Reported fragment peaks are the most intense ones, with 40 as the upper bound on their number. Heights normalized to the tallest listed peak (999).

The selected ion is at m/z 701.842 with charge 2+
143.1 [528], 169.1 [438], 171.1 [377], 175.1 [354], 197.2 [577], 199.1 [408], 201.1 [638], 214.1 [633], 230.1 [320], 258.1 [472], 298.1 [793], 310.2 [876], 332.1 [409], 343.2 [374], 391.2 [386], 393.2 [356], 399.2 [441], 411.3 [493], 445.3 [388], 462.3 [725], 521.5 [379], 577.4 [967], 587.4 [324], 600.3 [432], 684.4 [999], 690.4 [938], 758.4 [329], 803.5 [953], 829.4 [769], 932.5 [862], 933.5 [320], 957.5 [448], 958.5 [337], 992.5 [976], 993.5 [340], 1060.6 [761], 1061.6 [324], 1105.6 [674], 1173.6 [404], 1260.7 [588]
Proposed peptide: (carb)-VAEQELLDASER
Reliability: probable
Competing matches: nothing close
Modifications: carbamylation on the N-terminus | Molecular formula: C57H95N17O24 | Calculated monoisotopic mass: 1401.6736 Da | Explained intensity: 41% | Cleavages seen: 10 of 11 | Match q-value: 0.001 | From protein: Myosin-4 (Myh4, Q5SX39) | Position in protein: 1705-1716 | Neutral mass: 1401.669 Da | Residues whose order the peaks leave open: S10-E11
Assigned peaks:
143.1	b1
175.1	y1
214.1	b2
343.2	b3
391.2	y3
462.3	y4
577.4	y5
600.3	b5
690.4	y6
803.5	y7
932.5	y8
933.5	y8 13C
1060.6	y9
1061.6	y9 13C
1260.7	y11

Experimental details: This sample is of Mus musculus origin. The sample: strain: C57BL/6J; material: sciatic nerve myelin fraction (pooled nerves); extract: myelin isolated by sucrose gradient ultracentrifugation. Proteins were proteolysed with trypsin. Which instrument and fragmentation? Orbitrap Fusion Lumos and HCD. The fragment scans are low resolution (about ±0.5 m/z).